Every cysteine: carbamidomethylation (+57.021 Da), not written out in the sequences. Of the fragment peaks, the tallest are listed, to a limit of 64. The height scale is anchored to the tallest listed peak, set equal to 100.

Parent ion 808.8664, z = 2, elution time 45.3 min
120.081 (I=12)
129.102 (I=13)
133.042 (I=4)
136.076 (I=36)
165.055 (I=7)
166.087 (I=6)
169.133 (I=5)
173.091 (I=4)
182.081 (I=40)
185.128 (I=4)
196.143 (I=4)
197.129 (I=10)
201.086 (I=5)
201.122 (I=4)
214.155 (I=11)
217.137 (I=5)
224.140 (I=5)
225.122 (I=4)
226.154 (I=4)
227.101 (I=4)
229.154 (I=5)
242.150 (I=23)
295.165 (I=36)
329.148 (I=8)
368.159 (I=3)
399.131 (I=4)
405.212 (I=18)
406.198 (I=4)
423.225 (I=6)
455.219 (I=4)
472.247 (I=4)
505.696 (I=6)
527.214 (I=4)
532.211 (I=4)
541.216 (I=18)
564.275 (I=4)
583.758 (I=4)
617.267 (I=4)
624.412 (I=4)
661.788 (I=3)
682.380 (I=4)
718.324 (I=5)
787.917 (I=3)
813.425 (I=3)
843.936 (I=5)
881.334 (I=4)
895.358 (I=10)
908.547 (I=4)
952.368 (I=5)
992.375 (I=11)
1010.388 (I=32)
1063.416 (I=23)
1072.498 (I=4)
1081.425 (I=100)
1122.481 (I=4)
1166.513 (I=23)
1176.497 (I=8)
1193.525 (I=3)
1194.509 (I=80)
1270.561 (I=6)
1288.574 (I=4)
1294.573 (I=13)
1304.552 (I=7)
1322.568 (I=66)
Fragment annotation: 182.081 (y1 +Y); 295.165 (y2 +L); 423.225 (y3 +Q); 201.086 (b2 +EA); 617.267 (b5 +MER); 895.358 (b7 +YD); 1010.388 (b8 +D); 505.696 (b8++); 1081.425 (b9 +A); 541.216 (b9++); 1194.509 (b10 +I); 1322.568 (b11 +Q); 661.788 (b11++); 718.324 (b12++ +L); 405.212 (y3-H2O); 406.198 (y3-NH3); 992.375 (b8-H2O); 1063.416 (b9-H2O); 532.211 (b9-H2O++); 1176.497 (b10-H2O); 1304.552 (b11-H2O); 173.091 (a2); 1166.513 (a10); 1294.573 (a11); 185.128 (internal-AI); 214.155 (internal-IQ-CO); 242.150 (internal-IQ); 136.076 (Y immonium)
Suggested sequence: EAMERYDDAIQLY
Probability correct: 0.99
Could also be: n/a
Modifications: none; Chemical formula: C70H105N17O25S; Error: -0.4 ppm; Explained intensity: 77%; Protein: ER membrane protein complex subunit 2 (EMC2, Q15006); Organism: Homo sapiens; Measured neutral mass: 1615.718 Da

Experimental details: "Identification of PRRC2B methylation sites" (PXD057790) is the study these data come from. This sample is of Homo sapiens origin. Sample details: strain: HEK 293T; extract: chymotrypsin digest. Cleaved with chymotrypsin. Acquisition details: instrument Q Exactive, fragmentation HCD.